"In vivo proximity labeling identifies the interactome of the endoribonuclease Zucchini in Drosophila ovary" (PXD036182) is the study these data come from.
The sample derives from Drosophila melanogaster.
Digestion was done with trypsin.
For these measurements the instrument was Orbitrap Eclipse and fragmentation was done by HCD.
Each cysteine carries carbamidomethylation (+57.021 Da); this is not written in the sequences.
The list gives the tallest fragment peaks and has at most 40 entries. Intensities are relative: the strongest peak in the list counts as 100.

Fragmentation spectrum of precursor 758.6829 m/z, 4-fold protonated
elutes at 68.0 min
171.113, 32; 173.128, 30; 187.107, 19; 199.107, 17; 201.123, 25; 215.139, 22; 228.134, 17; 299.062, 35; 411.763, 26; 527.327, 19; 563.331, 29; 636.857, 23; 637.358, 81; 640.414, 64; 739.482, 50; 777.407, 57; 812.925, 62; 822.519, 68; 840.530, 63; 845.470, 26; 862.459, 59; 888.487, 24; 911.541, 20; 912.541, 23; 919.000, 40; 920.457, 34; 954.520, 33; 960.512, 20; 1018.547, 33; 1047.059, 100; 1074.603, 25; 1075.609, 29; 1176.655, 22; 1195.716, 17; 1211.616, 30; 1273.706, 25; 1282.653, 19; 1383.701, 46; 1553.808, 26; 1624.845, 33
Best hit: LRSLGIVTVGGAALVAGITAYKNQDQLFR - almost certain
Theoretical neutral mass: 3030.6978 Da; Error: +1.5 ppm; Intensity explained: 73%; Neutral mass: 3030.702 Da; Order not shown by the fragments: L1-G5, G11-A12, G17-I18, Y21-K22, N23-D25, Q26-R29
Matched peaks: internal LG at 171.113, internal SL-CO at 173.128, internal SL at 201.123, internal IT at 215.139, internal VAG at 228.134, b8-H2O 2+ at 411.763, b5 at 527.327, y4 at 563.331, b6 at 640.414, b7 at 739.482, y13 2+ at 777.407, y14 2+ at 812.925, b8-H2O at 822.519, b8 at 840.530, y15 2+ at 862.459, y16 2+ at 919.000, y7 at 920.457, y17 2+ at 954.520, y19 2+ at 1018.547, y20 2+ at 1047.059, b13 at 1195.716, y9 at 1211.616, y10 at 1282.653, y11 at 1383.701, y13 at 1553.808, y14 at 1624.845